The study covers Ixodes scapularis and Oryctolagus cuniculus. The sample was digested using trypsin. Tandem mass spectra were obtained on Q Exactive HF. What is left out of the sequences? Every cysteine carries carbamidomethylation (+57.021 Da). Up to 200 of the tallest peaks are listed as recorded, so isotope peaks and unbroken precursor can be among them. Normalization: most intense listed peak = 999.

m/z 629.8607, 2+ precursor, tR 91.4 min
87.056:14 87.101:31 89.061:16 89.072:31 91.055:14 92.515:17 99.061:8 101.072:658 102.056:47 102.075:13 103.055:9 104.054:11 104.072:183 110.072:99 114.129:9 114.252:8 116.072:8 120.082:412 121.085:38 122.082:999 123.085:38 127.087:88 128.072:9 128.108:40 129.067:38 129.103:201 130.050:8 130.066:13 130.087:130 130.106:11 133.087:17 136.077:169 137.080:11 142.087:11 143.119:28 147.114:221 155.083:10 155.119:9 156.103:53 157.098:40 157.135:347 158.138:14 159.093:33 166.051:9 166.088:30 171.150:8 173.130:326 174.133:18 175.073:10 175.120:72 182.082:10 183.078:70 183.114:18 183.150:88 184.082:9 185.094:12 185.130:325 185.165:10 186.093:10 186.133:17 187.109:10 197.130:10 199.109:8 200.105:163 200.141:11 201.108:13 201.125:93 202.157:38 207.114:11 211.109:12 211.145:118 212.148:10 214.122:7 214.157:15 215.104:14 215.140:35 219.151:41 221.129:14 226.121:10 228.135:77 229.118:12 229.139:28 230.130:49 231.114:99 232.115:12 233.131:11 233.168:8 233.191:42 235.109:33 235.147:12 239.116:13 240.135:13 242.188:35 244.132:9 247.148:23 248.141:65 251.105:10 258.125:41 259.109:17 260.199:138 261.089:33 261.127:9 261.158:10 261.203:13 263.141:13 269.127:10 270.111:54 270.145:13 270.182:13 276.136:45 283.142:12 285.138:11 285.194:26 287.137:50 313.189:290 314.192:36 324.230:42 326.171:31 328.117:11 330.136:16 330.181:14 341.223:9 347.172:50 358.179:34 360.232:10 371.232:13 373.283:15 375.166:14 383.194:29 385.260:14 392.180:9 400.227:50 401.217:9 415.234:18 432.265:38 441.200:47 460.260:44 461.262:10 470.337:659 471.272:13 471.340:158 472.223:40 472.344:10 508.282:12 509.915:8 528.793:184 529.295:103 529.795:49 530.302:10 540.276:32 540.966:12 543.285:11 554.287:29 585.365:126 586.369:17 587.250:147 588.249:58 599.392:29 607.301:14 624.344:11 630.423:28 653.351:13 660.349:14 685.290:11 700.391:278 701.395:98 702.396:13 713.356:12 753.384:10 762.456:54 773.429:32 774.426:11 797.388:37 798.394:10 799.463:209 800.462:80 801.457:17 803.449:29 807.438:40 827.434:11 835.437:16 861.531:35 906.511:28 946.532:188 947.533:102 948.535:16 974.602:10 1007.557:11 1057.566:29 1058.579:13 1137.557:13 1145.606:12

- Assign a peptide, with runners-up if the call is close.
  LAQFVDDPLIK, 99%

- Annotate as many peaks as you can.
  y1 147.114
y2 260.199
y3 373.283
y4 470.337
y5 585.365
y6 700.391
y7 799.463
y8 946.532
b2 185.130
b3 313.189
b4 460.260
y1-H2O 129.103
y1-NH3 130.087
y2-H2O 242.188
y9-NH3 1057.566
y9-H2O 2+ 528.793
a2 157.135
a3 285.194
a4 432.265
int(PLI) 324.230
int(DPL) 326.171
int(DDP) 328.117
int(AQF) 347.172
int(DDPL) 441.200
imm Q 101.072
imm F 120.082
imm Q isotope 102.075
imm F isotope 121.085
a2 isotope 158.138
b2 isotope 186.133
b3 isotope 314.192
b4 isotope 461.262
y4 isotope 471.340
y4 2nd isotope 472.344
y9-H2O 2+ isotope 529.295
y9-H2O 2+ 2nd isotope 529.795
y9-H2O 2+ 3rd isotope 530.302
y5 isotope 586.369
y6 isotope 701.395
y6 2nd isotope 702.396
y7 isotope 800.462
y8 isotope 947.533
y8 2nd isotope 948.535

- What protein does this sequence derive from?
  Oligomycin sensitivity conferral protein (A0A4D5RNJ0, Ixodes scapularis), residues 72 to 82; number of other genes with the same peptide: 2.

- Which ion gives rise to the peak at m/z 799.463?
  At m/z 799.463 the ion is y7, which denotes the last 7 residues (VDDPLIK), charge 1+.